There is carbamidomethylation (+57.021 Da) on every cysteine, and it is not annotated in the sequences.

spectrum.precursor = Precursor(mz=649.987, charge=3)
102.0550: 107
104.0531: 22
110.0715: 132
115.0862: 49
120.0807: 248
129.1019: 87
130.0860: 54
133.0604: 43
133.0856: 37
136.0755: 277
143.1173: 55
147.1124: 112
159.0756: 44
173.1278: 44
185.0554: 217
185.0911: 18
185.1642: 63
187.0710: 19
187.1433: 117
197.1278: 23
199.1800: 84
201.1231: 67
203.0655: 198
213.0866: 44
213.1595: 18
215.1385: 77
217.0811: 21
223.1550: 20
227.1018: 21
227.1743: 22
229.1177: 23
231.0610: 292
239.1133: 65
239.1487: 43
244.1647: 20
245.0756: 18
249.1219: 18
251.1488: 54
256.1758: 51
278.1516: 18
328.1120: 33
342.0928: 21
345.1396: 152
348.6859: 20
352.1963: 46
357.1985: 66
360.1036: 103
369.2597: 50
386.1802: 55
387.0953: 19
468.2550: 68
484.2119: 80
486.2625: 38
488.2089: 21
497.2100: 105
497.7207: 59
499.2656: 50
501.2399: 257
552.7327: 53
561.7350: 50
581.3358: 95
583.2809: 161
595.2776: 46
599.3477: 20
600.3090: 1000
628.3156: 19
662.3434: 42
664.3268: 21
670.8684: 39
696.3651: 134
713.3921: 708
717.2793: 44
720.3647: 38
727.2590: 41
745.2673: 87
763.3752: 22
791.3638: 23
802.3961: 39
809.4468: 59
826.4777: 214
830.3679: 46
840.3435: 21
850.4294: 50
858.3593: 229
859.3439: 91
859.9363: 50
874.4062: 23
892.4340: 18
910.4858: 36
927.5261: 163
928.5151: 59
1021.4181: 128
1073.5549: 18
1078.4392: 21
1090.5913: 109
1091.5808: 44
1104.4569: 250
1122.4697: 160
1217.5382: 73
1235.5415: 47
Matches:
#1 DDEFTHLYTLIVRPDN [very high]
PTMs: none | Explained intensity: 79% | Protein match: Calreticulin (CALR, P27797) | Observed mass: 1946.939 Da | Residues the ladder does not order: F4-T5, P14-D15
Explained peaks: {"102.0550": "imm. E", "110.0715": "imm. H", "120.0807": "imm. F", "133.0604": "y1", "136.0755": "imm. Y", "185.0911": "internal-PD-CO", "185.1642": "internal-IV-CO", "187.1433": "internal-TL-CO", "197.1278": "internal-TL-H2O", "199.1800": "internal-LI-CO", "203.0655": "a2", "213.0866": "internal-PD", "213.1595": "internal-IV", "215.1385": "internal-TL", "217.0811": "internal-DE-CO", "223.1550": "internal-HL-CO", "227.1743": "internal-LI", "231.0610": "b2", "239.1133": "internal-TH", "245.0756": "internal-DE", "249.1219": "internal-FT", "251.1488": "internal-HL", "256.1758": "internal-VR", "328.1120": "y3-NH3", "342.0928": "b3-H2O", "345.1396": "y3", "348.6859": "y6-NH3 2+", "352.1963": "internal-THL", "357.1985": "y6 2+", "360.1036": "b3", "369.2597": "internal-IVR", "386.1802": "internal-FTH", "468.2550": "internal-VRPD", "484.2119": "y4-NH3", "499.2656": "internal-FTHL", "501.2399": "y4", "552.7327": "b9-H2O 2+", "561.7350": "b9 2+", "583.2809": "y5-NH3", "600.3090": "y5", "670.8684": "y11 2+", "696.3651": "y6-NH3", "713.3921": "y6", "717.2793": "a6", "727.2590": "b6-H2O", "745.2673": "b6", "802.3961": "b13 2+", "809.4468": "y7-NH3", "826.4777": "y7", "830.3679": "a7", "840.3435": "b7-H2O", "850.4294": "y14-H2O 2+", "858.3593": "b7", "910.4858": "y8-NH3", "927.5261": "y8", "1021.4181": "b8", "1073.5549": "y9-NH3", "1090.5913": "y9", "1104.4569": "b9-H2O", "1122.4697": "b9", "1217.5382": "b10-H2O", "1235.5415": "b10"}

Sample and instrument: The sample was obtained from Homo sapiens. Sample conditions: material: colorectal tissue, microdissected cells (FFPE); clinical group: normal mucosa. Fragmentation mode: HCD.